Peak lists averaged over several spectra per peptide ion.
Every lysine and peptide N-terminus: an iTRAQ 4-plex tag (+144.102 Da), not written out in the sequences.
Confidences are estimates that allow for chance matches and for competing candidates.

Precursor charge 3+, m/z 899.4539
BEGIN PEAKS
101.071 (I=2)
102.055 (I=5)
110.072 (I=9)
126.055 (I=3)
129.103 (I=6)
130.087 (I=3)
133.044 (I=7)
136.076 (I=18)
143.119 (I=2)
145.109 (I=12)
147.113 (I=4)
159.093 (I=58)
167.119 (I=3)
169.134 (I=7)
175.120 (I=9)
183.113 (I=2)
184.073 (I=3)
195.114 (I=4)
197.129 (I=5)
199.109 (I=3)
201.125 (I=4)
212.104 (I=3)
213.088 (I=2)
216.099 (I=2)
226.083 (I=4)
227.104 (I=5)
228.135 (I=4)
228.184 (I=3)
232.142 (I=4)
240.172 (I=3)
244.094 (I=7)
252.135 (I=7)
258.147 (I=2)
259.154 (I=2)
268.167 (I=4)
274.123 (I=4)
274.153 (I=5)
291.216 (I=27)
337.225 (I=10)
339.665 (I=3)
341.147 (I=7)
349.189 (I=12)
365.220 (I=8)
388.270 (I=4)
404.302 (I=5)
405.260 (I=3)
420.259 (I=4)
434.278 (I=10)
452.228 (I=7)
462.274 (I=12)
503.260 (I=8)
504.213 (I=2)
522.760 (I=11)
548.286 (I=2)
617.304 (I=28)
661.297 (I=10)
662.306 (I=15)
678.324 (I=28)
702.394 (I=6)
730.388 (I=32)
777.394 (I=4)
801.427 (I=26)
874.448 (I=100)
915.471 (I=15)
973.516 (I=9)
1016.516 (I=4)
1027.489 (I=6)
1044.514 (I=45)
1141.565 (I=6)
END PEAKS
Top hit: ETQNLANEPPPGIM(ox)AVPVPENYR [0.65]; ETQNLANEPPPGIAM(ox)VPVPENYR [0.35]
Two adjacent residues could be the other way round.
Annotation (first sequence): 175.120 y1+, 452.228 y3+, 678.324 y5+, 339.665 y5++, 777.394 y6+, 874.448 y7+, 973.516 y8+, 274.153 b1+, 503.260 b3+, 617.304 b4+, 730.388 b5+, 801.427 b6+, 915.471 b7+, 1044.514 b8+, 1141.565 b9+, 661.297 y5-NH3+, 1027.489 b8-NH3+, 702.394 a5+, 1016.516 a8+, 167.119 int(PP-CO), 169.134 int(VP-CO), 195.114 int(PP), 197.129 int(VP), 199.109 int(EP-CO), 216.099 int(NE-CO), 226.083 int(NE-H2O), 227.104 int(EP), 228.135 int(NL), 244.094 int(NE), 252.135 int(PPG), 268.167 int(PGI), 341.147 int(NEP), 349.189 int(PPPG), 365.220 int(PPGI), 462.274 int(PPPGI), 504.213 int(PENY), 101.071 imm(Q), 102.055 imm(E), 136.076 imm(Y), 145.109 tag ion

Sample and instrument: Source organism: Plasmodium falciparum. Acquired with HCD fragmentation.